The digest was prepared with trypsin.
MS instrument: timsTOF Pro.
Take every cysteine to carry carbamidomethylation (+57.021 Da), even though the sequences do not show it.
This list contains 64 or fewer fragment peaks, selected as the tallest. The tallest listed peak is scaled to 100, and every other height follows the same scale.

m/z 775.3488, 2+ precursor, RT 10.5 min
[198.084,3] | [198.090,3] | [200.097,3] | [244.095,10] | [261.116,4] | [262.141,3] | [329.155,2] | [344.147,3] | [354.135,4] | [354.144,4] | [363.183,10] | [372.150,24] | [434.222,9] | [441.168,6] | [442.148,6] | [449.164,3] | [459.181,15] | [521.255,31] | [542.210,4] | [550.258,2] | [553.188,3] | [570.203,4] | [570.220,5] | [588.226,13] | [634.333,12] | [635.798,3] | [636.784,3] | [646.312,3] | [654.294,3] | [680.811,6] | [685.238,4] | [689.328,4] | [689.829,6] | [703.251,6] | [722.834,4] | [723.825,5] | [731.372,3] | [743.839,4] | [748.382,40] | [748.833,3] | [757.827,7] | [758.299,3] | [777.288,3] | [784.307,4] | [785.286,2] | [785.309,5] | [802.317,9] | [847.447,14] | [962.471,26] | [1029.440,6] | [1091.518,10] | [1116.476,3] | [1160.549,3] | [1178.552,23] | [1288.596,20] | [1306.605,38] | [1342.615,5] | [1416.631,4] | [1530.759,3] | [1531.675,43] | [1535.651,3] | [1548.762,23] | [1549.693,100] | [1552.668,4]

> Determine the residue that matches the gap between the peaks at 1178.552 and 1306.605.
The distance between the peaks is 128.053, which fits the residue mass of glutamine (Q), 128.059.

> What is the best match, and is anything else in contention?
DGAQSEDVNLSATDK
Posterior probability: 99%
Other possibilities: none close

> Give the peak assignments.
244.10 b3, 262.14 y2, 354.14 b4-18, 363.18 y3, 372.15 b4, 434.22 y4, 441.17 b5-18, 442.15 b5-17, 459.18 b5, 521.26 y5, 570.22 b6-18, 588.23 b6, 634.33 y6, 680.81 y13-17(2+), 685.24 b7-18, 689.33 y13(2+), 689.83 y13(2+) iso1, 703.25 b7, 748.38 y7, 784.31 b8-18, 785.29 b8-17, 802.32 b8, 847.45 y8, 962.47 y9, 1029.44 b10, 1091.52 y10, 1116.48 b11, 1160.55 y11-18, 1178.55 y11, 1288.60 y12-18, 1306.61 y12, 1549.69 parent

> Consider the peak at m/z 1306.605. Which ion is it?
Peak m/z 1306.605 -> y12: the last 12 residues (QSEDVNLSATDK), charge 1+.

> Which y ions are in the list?
y2, y3, y4, y5, y6, y7, y8, y9, y10, y11, y12 and y13.

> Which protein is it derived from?
Citramalate synthase (Amuc_2039, B2UP78), residues 14 to 28.

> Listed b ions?
b3, b4, b5, b6, b7, b8, b10 and b11.